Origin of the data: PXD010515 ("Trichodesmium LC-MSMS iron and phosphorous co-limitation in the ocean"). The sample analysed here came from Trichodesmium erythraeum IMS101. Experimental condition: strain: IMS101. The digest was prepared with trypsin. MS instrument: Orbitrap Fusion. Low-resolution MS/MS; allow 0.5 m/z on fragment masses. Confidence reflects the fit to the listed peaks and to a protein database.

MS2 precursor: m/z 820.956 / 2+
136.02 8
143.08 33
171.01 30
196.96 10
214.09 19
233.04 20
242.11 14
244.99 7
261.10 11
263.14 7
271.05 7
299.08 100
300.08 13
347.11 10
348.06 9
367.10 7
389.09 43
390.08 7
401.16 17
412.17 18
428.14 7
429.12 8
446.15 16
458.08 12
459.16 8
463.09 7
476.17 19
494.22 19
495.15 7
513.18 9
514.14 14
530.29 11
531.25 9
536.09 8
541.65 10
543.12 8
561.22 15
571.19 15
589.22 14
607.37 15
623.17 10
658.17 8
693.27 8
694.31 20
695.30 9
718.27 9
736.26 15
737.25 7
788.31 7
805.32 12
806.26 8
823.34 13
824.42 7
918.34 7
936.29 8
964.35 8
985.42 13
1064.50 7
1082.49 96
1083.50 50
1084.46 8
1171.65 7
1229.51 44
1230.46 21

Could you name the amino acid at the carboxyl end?
Lysine [K].

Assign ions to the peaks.
347.11 → y3
494.22 → y4
607.37 → y5
694.31 → y6
985.42 → y8
1082.49 → y9
541.65 → y9++
1229.51 → y10
171.01 → b2
299.08 → b3
412.17 → b4
242.11 → y2-H2O
476.17 → y4-H2O
589.22 → y5-H2O
805.32 → y7-NH3
1064.50 → y9-H2O
143.08 → a2
271.05 → a3
136.02 → imm(Y)
495.15 → y4 13C
695.30 → y6 13C
806.26 → y7-NH3 13C
1083.50 → y9 13C
1230.46 → y10 13C

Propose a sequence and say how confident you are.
{"GLQIFPYQSLFSLK": "99%"}

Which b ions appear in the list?
b2, b3 and b4.